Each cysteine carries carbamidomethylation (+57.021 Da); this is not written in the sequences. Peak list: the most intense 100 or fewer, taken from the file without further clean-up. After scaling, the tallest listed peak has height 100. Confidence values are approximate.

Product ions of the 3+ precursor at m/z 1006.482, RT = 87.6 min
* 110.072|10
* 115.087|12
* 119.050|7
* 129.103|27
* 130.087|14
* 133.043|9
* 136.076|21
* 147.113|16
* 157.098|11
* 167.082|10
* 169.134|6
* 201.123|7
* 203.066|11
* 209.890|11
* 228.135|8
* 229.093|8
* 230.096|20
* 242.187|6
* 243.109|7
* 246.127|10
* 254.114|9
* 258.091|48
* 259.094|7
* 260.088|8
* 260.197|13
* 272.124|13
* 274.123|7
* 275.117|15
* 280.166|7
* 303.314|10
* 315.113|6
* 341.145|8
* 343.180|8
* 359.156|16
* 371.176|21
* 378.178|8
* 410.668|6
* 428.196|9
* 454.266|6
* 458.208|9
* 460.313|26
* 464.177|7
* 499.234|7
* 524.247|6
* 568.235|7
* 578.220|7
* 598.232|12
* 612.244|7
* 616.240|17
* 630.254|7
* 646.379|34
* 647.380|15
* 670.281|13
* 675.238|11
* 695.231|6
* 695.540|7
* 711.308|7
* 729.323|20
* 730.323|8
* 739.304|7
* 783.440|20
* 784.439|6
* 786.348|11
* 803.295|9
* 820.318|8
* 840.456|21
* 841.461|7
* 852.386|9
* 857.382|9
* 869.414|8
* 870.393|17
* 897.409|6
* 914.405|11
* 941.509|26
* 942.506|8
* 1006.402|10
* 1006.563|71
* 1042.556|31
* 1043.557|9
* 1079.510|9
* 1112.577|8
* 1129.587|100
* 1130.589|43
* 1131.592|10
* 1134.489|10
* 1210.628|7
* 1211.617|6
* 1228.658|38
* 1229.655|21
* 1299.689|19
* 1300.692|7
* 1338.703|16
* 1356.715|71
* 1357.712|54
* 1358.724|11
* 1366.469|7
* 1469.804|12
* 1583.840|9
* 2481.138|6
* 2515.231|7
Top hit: VGDSPCIGAGGYADNNLGAVSTTGHGESILK
Conf.: 0.99
PTMs: only the fixed ones
Molecular formula: C126H201N37O47S
Calculated mass: 3016.4196 Da
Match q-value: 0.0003
Taxon: Mus musculus
Observed mass: 3016.424 Da
Order not shown by the fragments: V1-G2, P5-C6, G11-Y12, A13-N15, G26-E27, S28-I29
Peak annotations: 147.11 (y1); 260.20 (y2); 460.31 (y4); 646.38 (y6); 783.44 (y7); 840.46 (y8); 941.51 (y9); 1042.56 (y10); 1129.59 (y11); 1228.66 (y12); 1299.69 (y13); 1356.72 (y14); 1469.80 (y15); 1583.84 (y16); 157.10 (b2); 272.12 (b3); 359.16 (b4); 616.24 (b6); 729.32 (b7); 786.35 (b8); 857.38 (b9); 914.41 (b10); 1134.49 (b12); 130.09 (y1-NH3); 242.19 (y2-H2O); 1211.62 (y12-NH3); 1338.70 (y14-H2O); 254.11 (b3-H2O); 341.15 (b4-H2O); 598.23 (b6-H2O); 711.31 (b7-H2O); 129.10 (a2); 201.12 (internal SI); 203.07 (internal DS); 228.14 (internal NL); 229.09 (internal NN); 230.10 (internal PC-CO); 243.11 (internal GAGG); 246.13 (internal CI-CO); 258.09 (internal PC); 260.09 (internal GDS); 274.12 (internal CI); 371.18 (internal PCI); 428.20 (internal PCIG); 458.21 (internal SPCI); 464.18 (internal YADN); 499.23 (internal PCIGA); 110.07 (imm(H)); 133.04 (imm(C(cam))); 136.08 (imm(Y)); 259.09 (internal PC 13C); 647.38 (y6 13C); 730.32 (b7 13C); 784.44 (y7 13C); 841.46 (y8 13C); 942.51 (y9 13C); 1043.56 (y10 13C); 1130.59 (y11 13C); 1131.59 (y11 13C2); 1229.66 (y12 13C); 1300.69 (y13 13C); 1357.71 (y14 13C); 1358.72 (y14 13C2)

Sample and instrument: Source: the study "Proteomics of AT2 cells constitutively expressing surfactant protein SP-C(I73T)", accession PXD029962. Material from Mus musculus was analysed. AT2 cells isolated, proteins extracted by MPLEx, reduced, alkylated, trypsin digested, C18 desalted; nanoLC (70 cm C18) on Q Exactive HF-X, data-dependent HCD, label-free. Sample conditions: strain: C57BL/6J; material: isolated lung alveolar type 2 cells; genotype: Sftpc I73T knock-in (I73T/CreERT). Enzymatic digestion was performed using trypsin. Precursor fragmentation: HCD.